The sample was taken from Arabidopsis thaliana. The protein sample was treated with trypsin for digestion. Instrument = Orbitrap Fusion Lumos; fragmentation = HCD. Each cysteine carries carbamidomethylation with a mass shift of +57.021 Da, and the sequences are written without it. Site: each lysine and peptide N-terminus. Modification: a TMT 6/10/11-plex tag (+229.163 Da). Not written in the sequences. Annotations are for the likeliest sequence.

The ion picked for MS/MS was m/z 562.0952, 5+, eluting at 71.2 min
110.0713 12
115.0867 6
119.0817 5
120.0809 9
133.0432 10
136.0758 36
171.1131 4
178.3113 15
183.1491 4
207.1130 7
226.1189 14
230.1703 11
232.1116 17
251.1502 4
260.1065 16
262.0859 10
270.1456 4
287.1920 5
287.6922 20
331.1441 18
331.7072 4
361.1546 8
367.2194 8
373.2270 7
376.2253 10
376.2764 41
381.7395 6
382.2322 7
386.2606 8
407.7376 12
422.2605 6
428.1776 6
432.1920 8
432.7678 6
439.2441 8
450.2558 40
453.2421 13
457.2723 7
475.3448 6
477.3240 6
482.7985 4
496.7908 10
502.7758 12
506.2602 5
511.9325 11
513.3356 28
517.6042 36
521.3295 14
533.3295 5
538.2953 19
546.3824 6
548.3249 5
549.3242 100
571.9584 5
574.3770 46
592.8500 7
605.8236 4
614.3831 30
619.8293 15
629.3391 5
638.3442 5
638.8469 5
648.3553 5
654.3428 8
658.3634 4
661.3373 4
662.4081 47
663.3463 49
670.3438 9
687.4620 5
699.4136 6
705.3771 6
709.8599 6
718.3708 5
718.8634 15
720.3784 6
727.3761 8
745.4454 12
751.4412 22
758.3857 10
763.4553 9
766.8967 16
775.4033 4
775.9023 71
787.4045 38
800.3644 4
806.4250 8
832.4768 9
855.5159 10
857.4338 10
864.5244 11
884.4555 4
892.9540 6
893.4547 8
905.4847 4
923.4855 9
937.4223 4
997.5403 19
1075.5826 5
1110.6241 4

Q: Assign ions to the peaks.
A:
ion	m/z
y1 +K	376.2764
y2 +H	513.3356
y3 +T	614.3831
y4 +H	751.4412
y4++	376.2253
y4+++	251.1502
y5 +I	864.5244
y5++	432.7678
y8++ +DCV	619.8293
y9++ +S	663.3463
y10++ +Q	727.3761
y11++ +P	775.9023
y11+++	517.6042
y12++ +Y	857.4338
y12+++	571.9584
y13++ +A	892.9540
b1 +G	287.1920
b2 +Y	450.2558
b3 +V	549.3242
b4 +L	662.4081
b5 +T	763.4553
b6 +C	923.4855
y4-H2O++	367.2194
y9-H2O++	654.3428
y10-H2O++	718.3708
y10-NH3++	718.8634
y11-H2O++	766.8967
b5-H2O	745.4454
b6-H2O	905.4847
b8-H2O	1075.5826
a2	422.2605
a3	521.3295
int(VA)	171.1131
int(PQ)	226.1189
int(CV-CO)	232.1116
int(CV)	260.1065
int(TC)	262.0859
int(CVA)	331.1441
int(TCV)	361.1546
int(PQSD)	428.1776
int(TCVA)	432.1920
imm(H)	110.0713
imm(C(cam))	133.0432
imm(Y)	136.0758
tag ion	230.1703
y13++ iso1	893.4547

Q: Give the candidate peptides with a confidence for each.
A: GYVLTCVAYPQSDCVIHTHK
Reliability: confident, 99%
Apparently also in the isolation window: EELGEPIIPTK (3+, m/z 562.00): y2 477.3240, y3 574.3770, b4 658.3634, y4 687.4620, b5 787.4045, b6 884.4555, b7 997.5403, b8 1110.6241